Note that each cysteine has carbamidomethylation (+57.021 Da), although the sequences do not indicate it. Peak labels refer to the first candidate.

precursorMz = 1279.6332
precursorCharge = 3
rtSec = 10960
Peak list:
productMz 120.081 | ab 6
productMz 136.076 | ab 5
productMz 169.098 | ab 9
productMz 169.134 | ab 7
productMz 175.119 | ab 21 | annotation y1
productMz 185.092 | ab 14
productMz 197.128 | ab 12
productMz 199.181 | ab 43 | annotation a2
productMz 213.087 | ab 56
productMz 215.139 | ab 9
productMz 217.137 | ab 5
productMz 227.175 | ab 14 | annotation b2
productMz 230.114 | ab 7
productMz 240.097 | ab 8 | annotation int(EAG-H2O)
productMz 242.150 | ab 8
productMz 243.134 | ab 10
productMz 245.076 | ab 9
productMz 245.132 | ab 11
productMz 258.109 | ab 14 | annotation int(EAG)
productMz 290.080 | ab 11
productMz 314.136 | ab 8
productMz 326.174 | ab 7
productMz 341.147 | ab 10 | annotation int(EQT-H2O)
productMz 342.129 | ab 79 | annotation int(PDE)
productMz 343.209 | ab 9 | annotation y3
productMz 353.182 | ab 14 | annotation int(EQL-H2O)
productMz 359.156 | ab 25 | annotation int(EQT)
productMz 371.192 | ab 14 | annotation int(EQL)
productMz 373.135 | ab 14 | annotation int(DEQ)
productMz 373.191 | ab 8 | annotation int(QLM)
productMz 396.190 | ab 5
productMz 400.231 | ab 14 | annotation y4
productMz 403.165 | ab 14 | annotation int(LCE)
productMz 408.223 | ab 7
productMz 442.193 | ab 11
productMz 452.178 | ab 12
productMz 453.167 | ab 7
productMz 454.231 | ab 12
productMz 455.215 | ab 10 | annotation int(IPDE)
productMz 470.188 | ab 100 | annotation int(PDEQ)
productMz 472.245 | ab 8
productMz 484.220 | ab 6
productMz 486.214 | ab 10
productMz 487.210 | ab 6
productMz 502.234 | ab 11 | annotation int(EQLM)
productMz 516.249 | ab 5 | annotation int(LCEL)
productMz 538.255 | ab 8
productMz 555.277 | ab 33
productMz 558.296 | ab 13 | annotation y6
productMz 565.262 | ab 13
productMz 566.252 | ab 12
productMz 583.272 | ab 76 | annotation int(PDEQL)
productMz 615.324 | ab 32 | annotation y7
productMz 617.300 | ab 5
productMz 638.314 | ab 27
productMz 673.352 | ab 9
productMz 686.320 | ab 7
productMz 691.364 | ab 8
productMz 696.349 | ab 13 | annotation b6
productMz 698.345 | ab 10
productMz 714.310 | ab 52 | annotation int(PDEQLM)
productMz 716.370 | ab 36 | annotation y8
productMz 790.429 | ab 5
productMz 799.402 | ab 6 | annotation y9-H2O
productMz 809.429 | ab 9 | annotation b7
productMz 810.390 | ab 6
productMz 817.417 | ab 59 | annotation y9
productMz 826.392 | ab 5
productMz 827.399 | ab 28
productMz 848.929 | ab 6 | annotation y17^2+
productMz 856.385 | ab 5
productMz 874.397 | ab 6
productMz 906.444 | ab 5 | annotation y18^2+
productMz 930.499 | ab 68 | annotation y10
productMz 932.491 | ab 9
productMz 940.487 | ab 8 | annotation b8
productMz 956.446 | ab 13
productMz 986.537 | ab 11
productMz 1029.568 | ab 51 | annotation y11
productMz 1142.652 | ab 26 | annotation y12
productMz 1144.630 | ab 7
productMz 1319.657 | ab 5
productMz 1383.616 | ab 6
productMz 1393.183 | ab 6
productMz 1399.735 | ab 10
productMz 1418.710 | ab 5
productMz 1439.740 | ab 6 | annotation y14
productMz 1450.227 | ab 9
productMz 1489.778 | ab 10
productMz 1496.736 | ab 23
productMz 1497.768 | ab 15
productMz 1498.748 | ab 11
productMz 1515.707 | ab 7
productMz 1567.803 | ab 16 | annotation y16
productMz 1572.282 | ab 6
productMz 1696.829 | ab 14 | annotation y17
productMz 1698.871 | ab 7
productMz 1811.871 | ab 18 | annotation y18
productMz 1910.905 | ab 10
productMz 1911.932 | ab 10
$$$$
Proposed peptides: {"LIPDEQLMIEQTLCELVDEAGCHLVLTTGGTGPAR": "high, 99%"}
Elemental formula: C163H270N44O56S3
Error: -0.4 ppm
Explained intensity: 59%
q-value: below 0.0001

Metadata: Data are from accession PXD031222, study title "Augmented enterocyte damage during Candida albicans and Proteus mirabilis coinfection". Species in the dataset: Candida albicans and Proteus mirabilis HI4320. Experimental condition: strain: HI4320; medium: KBM cell culture medium; treatment: none (unconditioned medium); time: 5 h. Digested with trypsin. Data were collected on Q Exactive HF.